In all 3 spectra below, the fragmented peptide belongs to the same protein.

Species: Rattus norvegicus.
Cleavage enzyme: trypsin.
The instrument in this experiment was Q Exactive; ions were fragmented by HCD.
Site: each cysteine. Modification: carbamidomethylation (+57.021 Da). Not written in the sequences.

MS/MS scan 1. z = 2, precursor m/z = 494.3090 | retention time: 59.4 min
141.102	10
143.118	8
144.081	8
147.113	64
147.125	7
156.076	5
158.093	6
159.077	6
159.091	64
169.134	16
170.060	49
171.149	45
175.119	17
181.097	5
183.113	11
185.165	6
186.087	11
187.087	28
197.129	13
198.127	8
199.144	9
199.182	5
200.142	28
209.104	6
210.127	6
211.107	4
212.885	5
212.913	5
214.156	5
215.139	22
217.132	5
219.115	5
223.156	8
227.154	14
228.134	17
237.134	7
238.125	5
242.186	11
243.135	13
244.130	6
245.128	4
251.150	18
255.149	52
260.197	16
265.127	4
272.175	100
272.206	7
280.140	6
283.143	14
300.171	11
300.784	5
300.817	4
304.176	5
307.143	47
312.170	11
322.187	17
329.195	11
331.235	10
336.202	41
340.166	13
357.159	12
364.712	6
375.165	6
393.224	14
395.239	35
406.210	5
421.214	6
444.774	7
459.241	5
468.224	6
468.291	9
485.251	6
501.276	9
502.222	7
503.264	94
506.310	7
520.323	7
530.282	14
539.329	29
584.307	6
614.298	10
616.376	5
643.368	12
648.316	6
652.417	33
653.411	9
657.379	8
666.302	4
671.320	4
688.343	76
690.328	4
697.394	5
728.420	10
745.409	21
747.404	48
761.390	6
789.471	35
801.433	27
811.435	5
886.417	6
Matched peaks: {"y1": 147.113, "a2": 171.149, "b3": 336.202, "y7++": 395.239, "y7": 789.471, "y6": 652.417, "y5": 539.329, "internal HLA": 322.187, "y2": 260.197, "internal LAHA": 393.224, "b6++": 329.195, "y2-H2O": 242.186, "b7": 728.420, "y3": 331.235, "b2": 199.144, "y4": 468.291, "b6": 657.379, "b5": 520.323, "y8++": 444.774, "b7++": 364.712, "internal AHA": 280.140}
Ranked matches:
1. VVHLAHALK, 99%

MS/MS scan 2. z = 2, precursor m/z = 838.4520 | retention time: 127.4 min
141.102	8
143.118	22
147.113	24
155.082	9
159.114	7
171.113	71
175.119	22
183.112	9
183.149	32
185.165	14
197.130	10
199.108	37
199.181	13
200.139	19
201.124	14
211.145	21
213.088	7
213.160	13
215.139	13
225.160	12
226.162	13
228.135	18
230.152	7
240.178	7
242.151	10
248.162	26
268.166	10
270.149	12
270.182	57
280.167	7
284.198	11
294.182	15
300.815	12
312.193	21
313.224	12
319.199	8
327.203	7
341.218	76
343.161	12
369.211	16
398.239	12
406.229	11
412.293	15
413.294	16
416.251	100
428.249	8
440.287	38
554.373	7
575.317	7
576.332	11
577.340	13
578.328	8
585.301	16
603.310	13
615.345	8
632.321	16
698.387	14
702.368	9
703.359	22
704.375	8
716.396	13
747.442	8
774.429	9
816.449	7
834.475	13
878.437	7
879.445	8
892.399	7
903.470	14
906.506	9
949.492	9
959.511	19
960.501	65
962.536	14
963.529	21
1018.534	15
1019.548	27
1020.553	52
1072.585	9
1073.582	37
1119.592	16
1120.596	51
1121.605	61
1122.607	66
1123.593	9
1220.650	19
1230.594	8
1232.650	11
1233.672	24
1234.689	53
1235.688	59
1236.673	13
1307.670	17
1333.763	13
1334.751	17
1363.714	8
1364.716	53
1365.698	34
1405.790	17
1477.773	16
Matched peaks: {"y4": 416.251, "a4": 341.218, "a2": 171.113, "y10": 960.501, "y14": 1364.716, "b2": 199.108, "y11": 1073.582, "y2": 248.162, "y1": 147.113, "y7": 703.359, "b3": 312.193, "y12": 1220.650, "y13": 1307.670, "y15": 1477.773, "b4": 369.211, "y6": 632.321, "b6-H2O": 585.301, "b3-H2O": 294.182, "b7-H2O": 698.387, "y9": 903.470, "b7": 716.396, "b6": 603.310, "y4-H2O": 398.239, "a3": 284.198, "internal PIG": 268.166, "y3": 319.199, "internal PIGSFL": 615.345, "y8": 816.449, "a6": 575.317, "y2-H2O": 230.152}
Ranked matches:
1. TPIGSFLGSLASQ[+0.9840]PATK, 98%

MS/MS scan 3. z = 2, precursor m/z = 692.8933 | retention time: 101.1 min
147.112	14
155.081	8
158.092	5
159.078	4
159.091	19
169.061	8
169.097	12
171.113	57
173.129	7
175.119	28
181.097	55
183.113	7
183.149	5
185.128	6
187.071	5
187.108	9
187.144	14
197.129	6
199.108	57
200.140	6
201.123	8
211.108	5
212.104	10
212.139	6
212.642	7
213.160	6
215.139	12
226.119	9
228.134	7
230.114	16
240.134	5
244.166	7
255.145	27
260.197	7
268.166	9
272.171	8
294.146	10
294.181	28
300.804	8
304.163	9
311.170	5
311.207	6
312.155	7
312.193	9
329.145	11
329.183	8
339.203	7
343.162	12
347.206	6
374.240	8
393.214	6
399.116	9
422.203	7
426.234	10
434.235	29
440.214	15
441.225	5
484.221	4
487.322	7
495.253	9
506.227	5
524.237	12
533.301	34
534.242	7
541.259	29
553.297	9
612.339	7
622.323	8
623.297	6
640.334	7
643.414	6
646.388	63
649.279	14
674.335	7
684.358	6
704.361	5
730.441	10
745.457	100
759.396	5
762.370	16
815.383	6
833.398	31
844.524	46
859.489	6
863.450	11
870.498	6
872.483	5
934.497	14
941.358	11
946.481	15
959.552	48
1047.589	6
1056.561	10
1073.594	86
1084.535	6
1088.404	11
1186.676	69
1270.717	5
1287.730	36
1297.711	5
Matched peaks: {"y7": 745.457, "y10": 1073.594, "y11": 1186.676, "y6": 646.388, "b2": 199.108, "a2": 171.113, "b2-H2O": 181.097, "y9": 959.552, "y8": 844.524, "y12": 1287.730, "y5": 533.301, "b5": 541.259, "y4": 434.235, "y1": 175.119, "b3-H2O": 294.181, "internal TL-CO": 187.144, "b5-NH3": 524.237, "internal VS-H2O": 169.097, "internal LND": 343.162, "internal TL": 215.139, "internal NDV": 329.145, "b4": 426.234, "y10-NH3": 1056.561, "internal VS": 187.108, "b3": 312.193, "b6-H2O": 622.323, "internal TLN": 329.183, "b6": 640.334, "internal LN": 228.134, "a6": 612.339, "b6-NH3": 623.297, "y3": 347.206, "internal TL-H2O": 197.129, "internal LN-CO": 200.140, "internal VI": 213.160, "internal TLN-H2O": 311.170, "y1-NH3": 158.092, "internal SA": 159.078}
Ranked matches:
1. PTLNDVVIVSATR, 99%

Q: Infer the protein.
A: Acetyl-CoA acetyltransferase, mitochondrial (Acat1, P17764).

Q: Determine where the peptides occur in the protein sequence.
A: PTLNDVVIVSATR (34-46), TPIGSFLGSLASQPATK (47-63), VVHLAHALK (392-400).

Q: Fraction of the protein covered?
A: The covered part amounts to 39 of 424 residues (9%).